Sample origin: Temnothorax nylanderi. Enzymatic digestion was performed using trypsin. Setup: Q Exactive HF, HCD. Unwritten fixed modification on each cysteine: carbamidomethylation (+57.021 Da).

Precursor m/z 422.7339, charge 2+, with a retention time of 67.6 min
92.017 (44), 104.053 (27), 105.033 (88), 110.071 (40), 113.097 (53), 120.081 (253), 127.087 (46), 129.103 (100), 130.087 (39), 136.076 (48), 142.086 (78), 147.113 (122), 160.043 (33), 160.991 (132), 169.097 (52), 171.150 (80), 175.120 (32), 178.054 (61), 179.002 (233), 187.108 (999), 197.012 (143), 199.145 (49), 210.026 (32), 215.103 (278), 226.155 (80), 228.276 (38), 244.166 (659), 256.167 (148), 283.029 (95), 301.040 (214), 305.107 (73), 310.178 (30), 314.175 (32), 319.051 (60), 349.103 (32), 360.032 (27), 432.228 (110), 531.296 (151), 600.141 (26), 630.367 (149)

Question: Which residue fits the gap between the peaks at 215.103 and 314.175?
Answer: Measured gap 99.072 versus residue mass 99.068: a match to valine (V).

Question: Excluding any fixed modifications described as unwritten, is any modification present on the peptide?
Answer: No, none.

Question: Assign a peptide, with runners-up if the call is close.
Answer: DVVVGMPK
Probability correct: 99%

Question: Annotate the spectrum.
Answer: y1 147.113, y2 244.166, y4 432.228, y5 531.296, y6 630.367, b2 215.103, b3 314.175, y1-H2O 129.103, y1-NH3 130.087, y2-H2O 226.155, a2 187.108, internal VV-CO 171.150, internal VV 199.145, internal VVG 256.167, imm. M 104.053